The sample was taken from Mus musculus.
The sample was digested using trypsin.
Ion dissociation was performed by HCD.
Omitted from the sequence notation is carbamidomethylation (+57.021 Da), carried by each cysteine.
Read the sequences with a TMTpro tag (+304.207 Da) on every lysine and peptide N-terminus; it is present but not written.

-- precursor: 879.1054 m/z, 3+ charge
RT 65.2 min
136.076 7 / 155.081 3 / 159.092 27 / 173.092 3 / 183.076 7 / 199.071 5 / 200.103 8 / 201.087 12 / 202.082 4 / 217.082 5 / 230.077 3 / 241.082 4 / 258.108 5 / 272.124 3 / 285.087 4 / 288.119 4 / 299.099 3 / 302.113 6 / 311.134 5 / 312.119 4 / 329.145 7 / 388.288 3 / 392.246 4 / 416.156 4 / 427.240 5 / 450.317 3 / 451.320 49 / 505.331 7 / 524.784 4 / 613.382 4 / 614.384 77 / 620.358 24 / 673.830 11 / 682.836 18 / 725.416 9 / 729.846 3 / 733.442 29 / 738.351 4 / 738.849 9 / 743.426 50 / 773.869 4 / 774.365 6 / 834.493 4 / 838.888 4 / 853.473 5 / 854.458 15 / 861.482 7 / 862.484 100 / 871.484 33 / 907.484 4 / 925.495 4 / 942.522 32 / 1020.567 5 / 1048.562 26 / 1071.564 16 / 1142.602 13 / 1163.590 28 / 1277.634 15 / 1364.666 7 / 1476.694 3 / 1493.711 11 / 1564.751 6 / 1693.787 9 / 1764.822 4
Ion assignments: 451.32 -> y1+ +K, 614.38 -> y2+ +Y, 743.43 -> y3+ +E, 871.48 -> y4+ +Q, 942.52 -> y5+ +A, 1071.56 -> y6+ +E, 1142.60 -> y7+ +A, 392.25 -> b1+ +S, 505.33 -> b2+ +L, 620.36 -> b3+ +D, 733.44 -> b4+ +L, 862.48 -> b5+ +E, 1048.56 -> b6+ +W, 1163.59 -> b7+ +D, 1277.63 -> b8+ +N, 1364.67 -> b9+ +S, 1493.71 -> b10+ +E, 1564.75 -> b11+ +A, 1693.79 -> b12+ +E, 1764.82 -> b13+ +A, 725.42 -> y3-H2O+, 853.47 -> y4-H2O+, 854.46 -> y4-NH3+, 427.24 -> y4-H2O++, 925.50 -> y5-NH3+, 1476.69 -> b10-NH3+, 834.49 -> a5+, 1020.57 -> a6+, 173.09 -> internal EA-CO, 183.08 -> internal EA-H2O, 199.07 -> internal SE-H2O, 200.10 -> internal AQ, 201.09 -> internal EA, 202.08 -> internal NS, 217.08 -> internal SE, 230.08 -> internal DN, 258.11 -> internal QE, 272.12 -> internal AEA, 288.12 -> internal SEA, 302.11 -> internal WD, 311.13 -> internal EAQ-H2O, 329.15 -> internal EAQ, 416.16 -> internal WDN, 136.08 -> immonium Y, 159.09 -> immonium W
Leading candidate: SLDLEWDNSEAEAQEYK (99%)
Modified residues: only the fixed ones
Error: -0.1 ppm
Share of listed intensity explained: 87%
Bond coverage: 16 of 16
Source protein: Tenascin-R (Tnr, Q8BYI9)
Protein positions: 609-625
Precursor neutral mass: 2634.294 Da
Termini: one end was not made by the enzyme
Residues whose order the peaks leave open: none